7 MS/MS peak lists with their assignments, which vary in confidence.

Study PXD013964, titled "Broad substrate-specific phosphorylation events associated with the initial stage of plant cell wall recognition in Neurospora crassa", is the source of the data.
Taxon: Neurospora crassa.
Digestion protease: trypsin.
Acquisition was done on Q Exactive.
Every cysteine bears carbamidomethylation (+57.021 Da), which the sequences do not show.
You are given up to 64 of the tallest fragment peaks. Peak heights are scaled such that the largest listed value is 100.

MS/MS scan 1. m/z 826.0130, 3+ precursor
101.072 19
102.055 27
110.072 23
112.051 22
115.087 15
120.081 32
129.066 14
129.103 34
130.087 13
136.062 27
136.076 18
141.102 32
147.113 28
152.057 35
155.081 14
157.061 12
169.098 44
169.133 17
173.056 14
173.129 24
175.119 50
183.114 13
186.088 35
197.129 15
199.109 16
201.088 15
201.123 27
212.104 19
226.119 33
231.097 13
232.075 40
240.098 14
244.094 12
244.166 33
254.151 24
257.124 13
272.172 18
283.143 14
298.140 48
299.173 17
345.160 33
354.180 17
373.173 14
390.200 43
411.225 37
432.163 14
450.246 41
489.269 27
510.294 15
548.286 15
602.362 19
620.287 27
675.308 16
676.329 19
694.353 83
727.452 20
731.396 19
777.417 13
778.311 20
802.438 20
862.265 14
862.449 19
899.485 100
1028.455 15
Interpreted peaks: 147.11 = y1+ +K; 390.20 = y3+ +NE; 489.27 = y4+ +V; 731.40 = y6+ +EL; 802.44 = y7+ +A; 899.49 = y8+ +P; 450.25 = y8++; 173.06 = b2+ +GD; 129.10 = y1-H2O+; 130.09 = y1-NH3+; 373.17 = y3-NH3+; 298.14 = int. PAE; 411.23 = int. PAEL; 510.29 = int. PAELV; 102.06 = imm(E)
Likeliest peptide: GDSS[+79.9663]AGSRPDS[+79.9663]ATEVPAELVNEK
ID confidence: 0.20
Other candidates: GDSS[+79.9663]AGSRPDSAT[+79.9663]EVPAELVNEK (prob. 0.15); GDS[+79.9663]SAGSRPDS[+79.9663]ATEVPAELVNEK (prob. 0.10); GDSS[+79.9663]AGS[+79.9663]RPDSATEVPAELVNEK (prob. 0.10)

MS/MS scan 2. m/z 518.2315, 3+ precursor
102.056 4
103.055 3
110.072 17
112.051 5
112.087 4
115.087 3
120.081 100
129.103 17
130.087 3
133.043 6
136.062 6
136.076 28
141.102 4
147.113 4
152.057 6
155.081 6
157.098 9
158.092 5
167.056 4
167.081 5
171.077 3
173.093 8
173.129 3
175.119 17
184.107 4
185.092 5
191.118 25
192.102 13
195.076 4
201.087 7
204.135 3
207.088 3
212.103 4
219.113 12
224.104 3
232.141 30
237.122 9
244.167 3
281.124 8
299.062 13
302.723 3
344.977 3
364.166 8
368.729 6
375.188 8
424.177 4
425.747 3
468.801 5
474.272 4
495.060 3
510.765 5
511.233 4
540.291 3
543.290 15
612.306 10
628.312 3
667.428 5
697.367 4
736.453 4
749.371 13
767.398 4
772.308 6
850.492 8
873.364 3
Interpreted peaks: 175.12 = y1+ +R; 232.14 = y2+ +G; 543.29 = y5+ +PVD; 424.18 = y7++ +HS[+79.9663]; 219.11 = b2+ +FA; 158.09 = y1-NH3+; 612.31 = y6-H3PO4+; 749.37 = y7-H3PO4+; 375.19 = y7-H3PO4++; 191.12 = a2+; 155.08 = int. AT-H2O; 173.09 = int. AT; 201.09 = int. AE; 102.06 = imm(E); 110.07 = imm(H); 112.09 = imm(R-NH3); 120.08 = imm(F)
Likeliest peptide: FAEATSVHS[+79.9663]PVDGR
ID confidence: 0.90

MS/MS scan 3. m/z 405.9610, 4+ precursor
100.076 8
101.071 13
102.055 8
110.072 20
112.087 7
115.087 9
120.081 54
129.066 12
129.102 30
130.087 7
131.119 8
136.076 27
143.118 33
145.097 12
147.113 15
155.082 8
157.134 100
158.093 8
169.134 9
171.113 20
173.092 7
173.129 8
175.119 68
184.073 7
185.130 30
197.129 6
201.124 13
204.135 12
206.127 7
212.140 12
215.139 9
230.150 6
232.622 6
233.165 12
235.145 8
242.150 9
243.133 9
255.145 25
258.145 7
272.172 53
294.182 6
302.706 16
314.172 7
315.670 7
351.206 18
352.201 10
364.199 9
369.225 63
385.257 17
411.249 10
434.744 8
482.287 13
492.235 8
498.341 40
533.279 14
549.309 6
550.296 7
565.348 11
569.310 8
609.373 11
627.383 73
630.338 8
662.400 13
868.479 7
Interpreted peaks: 175.12 = y1+ +R; 272.17 = y2+ +P; 369.23 = y3+ +P; 565.35 = y5+ +PV; 662.40 = y6+ +P; 129.07 = b2+ +AG; 242.15 = b3+ +L; 158.09 = y1-NH3+; 255.15 = y2-NH3+; 352.20 = y3-NH3+; 868.48 = y8-H3PO4+; 434.74 = y8-H3PO4++; 101.07 = a2+; 258.15 = int. GLS; 294.18 = int. PPV; 110.07 = imm(H); 112.09 = imm(R-NH3)
Likeliest peptide: AGLSPTKHS[+79.9663]PPVPPR
ID confidence: 0.98

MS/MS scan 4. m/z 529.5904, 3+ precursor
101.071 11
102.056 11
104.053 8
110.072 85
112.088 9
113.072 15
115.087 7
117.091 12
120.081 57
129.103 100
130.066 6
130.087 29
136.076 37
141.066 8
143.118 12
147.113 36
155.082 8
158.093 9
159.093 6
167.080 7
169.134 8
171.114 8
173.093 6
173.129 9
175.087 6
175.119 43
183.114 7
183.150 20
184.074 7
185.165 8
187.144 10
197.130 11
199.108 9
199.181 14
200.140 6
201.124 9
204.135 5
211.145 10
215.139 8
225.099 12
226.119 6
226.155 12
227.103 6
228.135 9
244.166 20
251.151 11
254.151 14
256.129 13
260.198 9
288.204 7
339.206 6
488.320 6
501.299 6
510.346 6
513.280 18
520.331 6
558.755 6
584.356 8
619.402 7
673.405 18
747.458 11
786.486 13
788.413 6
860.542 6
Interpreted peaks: 147.11 = y1+ +K; 260.20 = y2+ +L; 187.14 = y3++ +L; 510.35 = y4+ +H; 129.10 = y1-H2O+; 130.09 = y1-NH3+; 141.07 = b2-H3PO4+; 254.15 = b3-H3PO4+; 558.76 = b11-H3PO4++; 102.06 = imm(E); 110.07 = imm(H)
Likeliest peptide: S[+79.9663]ALSHDGESLHLLK
ID confidence: 0.80
Other candidates: SALSHDGES[+79.9663]LHLLK (prob. 0.05)

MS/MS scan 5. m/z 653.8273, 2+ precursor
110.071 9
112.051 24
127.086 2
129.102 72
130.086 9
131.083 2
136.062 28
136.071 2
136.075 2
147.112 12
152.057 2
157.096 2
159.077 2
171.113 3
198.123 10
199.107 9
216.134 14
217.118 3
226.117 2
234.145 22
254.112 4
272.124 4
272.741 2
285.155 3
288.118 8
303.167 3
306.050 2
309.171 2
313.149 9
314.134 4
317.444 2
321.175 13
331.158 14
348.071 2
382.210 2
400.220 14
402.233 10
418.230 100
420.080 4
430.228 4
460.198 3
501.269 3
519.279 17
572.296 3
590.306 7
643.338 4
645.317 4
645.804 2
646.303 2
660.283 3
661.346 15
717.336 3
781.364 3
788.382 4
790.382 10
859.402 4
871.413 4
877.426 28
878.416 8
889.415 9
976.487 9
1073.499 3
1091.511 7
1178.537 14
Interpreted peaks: 147.11 = y1+ +K; 234.15 = y2+ +S; 321.18 = y3+ +S; 418.23 = y4+ +P; 519.28 = y5+ +T; 590.31 = y6+ +A; 661.35 = y7+ +A; 790.38 = y8+ +E; 877.43 = y9+ +S; 976.49 = y10+ +V; 1091.51 = y11+ +D; 1178.54 = y12+ +S; 216.13 = b2+ +KS; 331.16 = b3+ +D; 430.23 = b4+ +V; 646.30 = b6+ +SE; 717.34 = b7+ +A; 788.38 = b8+ +A; 889.42 = b9+ +T; 1073.50 = b11+ +PS; 129.10 = y1-H2O+; 130.09 = y1-NH3+; 217.12 = y2-NH3+; 400.22 = y4-H2O+; 501.27 = y5-H2O+; 572.30 = y6-H2O+; 643.34 = y7-H2O+; 859.40 = y9-H2O+; 198.12 = b2-H2O+; 199.11 = b2-NH3+; 313.15 = b3-H2O+; 314.13 = b3-NH3+; 871.41 = b9-H2O+; 303.17 = a3+; 402.23 = a4+; 645.32 = p-NH3++; 254.11 = int. EAA-H2O; 272.12 = int. EAA; 288.12 = int. SEA
Likeliest peptide: KSDVSEAATPSSK
ID confidence: 0.99

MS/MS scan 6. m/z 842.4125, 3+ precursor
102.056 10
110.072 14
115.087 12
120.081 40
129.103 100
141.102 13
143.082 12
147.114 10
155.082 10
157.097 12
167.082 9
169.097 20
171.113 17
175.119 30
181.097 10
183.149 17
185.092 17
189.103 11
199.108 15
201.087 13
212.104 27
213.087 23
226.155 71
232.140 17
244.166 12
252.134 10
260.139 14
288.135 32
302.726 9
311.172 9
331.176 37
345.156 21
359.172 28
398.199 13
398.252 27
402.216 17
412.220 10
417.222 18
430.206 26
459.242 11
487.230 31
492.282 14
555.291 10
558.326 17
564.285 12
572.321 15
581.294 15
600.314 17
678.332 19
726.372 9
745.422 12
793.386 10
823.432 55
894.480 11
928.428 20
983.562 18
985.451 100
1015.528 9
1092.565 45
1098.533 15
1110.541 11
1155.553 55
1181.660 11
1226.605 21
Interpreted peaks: 147.11 = y1+ +K; 244.17 = y2+ +P; 726.37 = y8+; 823.43 = y9+ +P; 412.22 = y9++; 894.48 = y10+ +A; 1092.57 = y12+ +PT; 1015.53 = y22++; 129.10 = y1-H2O+; 226.16 = y2-H2O+; 311.17 = b3-H2O+; 398.20 = b4-H3PO4+; 1110.54 = b12-H3PO4+; 102.06 = imm(E)
Likeliest peptide: KAES[+79.9663]PLSDAAASPKPTAPGPSSPGPK
ID confidence: 0.75
Other candidates: KAESPLSDAAAS[+79.9663]PKPTAPGPSSPGPK (prob. 0.10)

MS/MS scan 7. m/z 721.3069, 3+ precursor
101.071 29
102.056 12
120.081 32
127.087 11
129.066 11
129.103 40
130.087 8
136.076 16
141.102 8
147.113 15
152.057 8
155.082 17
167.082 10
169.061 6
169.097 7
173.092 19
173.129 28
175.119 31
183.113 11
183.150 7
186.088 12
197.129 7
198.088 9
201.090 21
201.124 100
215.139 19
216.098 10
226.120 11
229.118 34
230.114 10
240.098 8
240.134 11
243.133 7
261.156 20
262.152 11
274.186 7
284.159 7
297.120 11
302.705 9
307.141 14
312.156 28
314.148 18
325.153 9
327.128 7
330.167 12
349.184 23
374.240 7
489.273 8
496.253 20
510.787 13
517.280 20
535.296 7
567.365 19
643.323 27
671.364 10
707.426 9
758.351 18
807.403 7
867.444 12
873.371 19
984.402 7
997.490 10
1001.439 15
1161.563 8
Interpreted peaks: 175.12 = y1+ +R; 262.15 = y2+ +S; 349.18 = y3+ +S; 496.25 = y4+ +F; 643.32 = y5+ +F; 758.35 = y6+ +D; 873.37 = y7+ +D; 1001.44 = y8+ +Q; 155.08 = b2+ +GP; 984.40 = y8-NH3+; 325.15 = b4-H3PO4+; 535.30 = b6-H3PO4+; 127.09 = a2+; 314.15 = int. QQG; 101.07 = imm(Q); 120.08 = imm(F)
Likeliest peptide: GPST[+79.9663]PLSQQGQQDDFFSSR
ID confidence: 0.50
Other candidates: GPS[+79.9663]TPLSQQGQQDDFFSSR (prob. 0.25); GPSTPLS[+79.9663]QQGQQDDFFSSR (prob. 0.15)